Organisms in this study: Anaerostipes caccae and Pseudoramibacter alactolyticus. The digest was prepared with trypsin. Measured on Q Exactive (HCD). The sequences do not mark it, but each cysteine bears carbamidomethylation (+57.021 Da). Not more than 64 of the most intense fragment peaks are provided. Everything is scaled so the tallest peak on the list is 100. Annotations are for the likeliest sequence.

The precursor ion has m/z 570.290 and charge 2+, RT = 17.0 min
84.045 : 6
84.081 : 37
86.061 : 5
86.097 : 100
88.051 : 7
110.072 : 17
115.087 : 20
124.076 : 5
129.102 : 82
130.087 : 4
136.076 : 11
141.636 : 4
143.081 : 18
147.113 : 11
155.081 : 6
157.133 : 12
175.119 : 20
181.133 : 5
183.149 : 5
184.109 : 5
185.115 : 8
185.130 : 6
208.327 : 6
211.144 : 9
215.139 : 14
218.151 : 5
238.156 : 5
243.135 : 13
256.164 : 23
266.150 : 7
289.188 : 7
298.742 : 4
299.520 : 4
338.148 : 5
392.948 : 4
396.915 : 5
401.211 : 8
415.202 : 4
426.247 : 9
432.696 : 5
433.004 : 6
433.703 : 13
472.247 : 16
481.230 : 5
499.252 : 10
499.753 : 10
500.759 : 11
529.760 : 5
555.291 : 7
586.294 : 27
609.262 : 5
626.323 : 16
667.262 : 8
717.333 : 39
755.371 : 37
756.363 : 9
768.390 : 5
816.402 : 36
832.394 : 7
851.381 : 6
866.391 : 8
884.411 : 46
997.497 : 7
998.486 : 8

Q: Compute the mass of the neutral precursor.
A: 1138.565 Da = 2 × (m/z − 1.00728).

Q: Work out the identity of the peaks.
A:
  84.045 immonium E-H2O
  84.081 immonium K-NH3
  86.097 immonium L/I
  110.072 immonium H
  115.087 a2
  129.102 y1-H2O
  130.087 y1-NH3
  143.081 b2
  147.113 y1
  157.133 int(AL-CO)
  185.130 int(AL)
  215.139 int(LE-CO)
  218.151 y2
  238.156 b3-H2O
  243.135 int(LE)
  256.164 b3
  289.188 y3
  338.148 int(AEH)
  426.247 y4
  433.703 y8-H2O^2+
  499.252 y9^2+
  499.753 y9^2+ isotope
  555.291 y5
  626.323 y6
  755.371 y7
  851.381 b8
  884.411 y8
  997.497 y9

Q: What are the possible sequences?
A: AALEEAEHAAK [99%]

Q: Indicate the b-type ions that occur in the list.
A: b2, b3 and b8.

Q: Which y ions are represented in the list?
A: y1, y2, y3, y4, y5, y6, y7, y8 and y9.

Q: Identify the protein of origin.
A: Rubredoxin (ANACAC_03145, B0MI33, Anaerostipes caccae), residues 97 to 107.